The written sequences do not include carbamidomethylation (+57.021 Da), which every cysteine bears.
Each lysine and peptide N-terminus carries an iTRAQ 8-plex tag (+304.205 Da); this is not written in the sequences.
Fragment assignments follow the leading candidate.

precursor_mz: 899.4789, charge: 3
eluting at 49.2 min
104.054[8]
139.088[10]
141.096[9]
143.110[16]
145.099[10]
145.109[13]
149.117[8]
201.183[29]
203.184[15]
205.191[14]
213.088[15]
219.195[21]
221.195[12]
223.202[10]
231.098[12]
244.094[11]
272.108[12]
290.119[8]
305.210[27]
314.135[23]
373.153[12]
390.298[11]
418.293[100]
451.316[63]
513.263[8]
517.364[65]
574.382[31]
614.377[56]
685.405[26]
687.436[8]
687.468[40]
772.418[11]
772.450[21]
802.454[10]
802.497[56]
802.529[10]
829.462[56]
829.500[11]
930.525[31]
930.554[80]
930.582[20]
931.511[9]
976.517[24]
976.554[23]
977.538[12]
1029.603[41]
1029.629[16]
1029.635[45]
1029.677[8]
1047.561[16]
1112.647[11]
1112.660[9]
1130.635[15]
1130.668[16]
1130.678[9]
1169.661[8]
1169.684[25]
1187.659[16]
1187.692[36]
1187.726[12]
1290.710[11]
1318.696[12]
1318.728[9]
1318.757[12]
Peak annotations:
104.054 → immonium M
213.088 → internal TE-18
231.098 → internal TE
244.094 → internal DQ
272.108 → internal TGM-18
290.119 → internal TGM
305.210 → cleaved tag
390.298 → a1
418.293 → b1
451.316 → y1
517.364 → b2
574.382 → b3
614.377 → y2
687.468 → b4
772.450 → y4
802.497 → b5
829.462 → y5
930.554 → b6
1029.629 → b7
1047.561 → y7
1112.660 → b8-18
1130.668 → b8
1169.684 → b9-18
1187.692 → b9
1318.728 → b10
Match: IVGLDQVTGMTETAFGSAYK, 0.99
Modified residues: only the fixed ones | Formula: C106[13C]14H194N28[15N]2O37S | Theoretical neutral mass: 2695.4352 Da | Cleavages seen: 15 of 19 | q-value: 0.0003

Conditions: The sample derives from Felis catus. Recorded for this sample: time: 7 days post-infection. Proteins were digested with trypsin. Data were collected on TripleTOF 5600.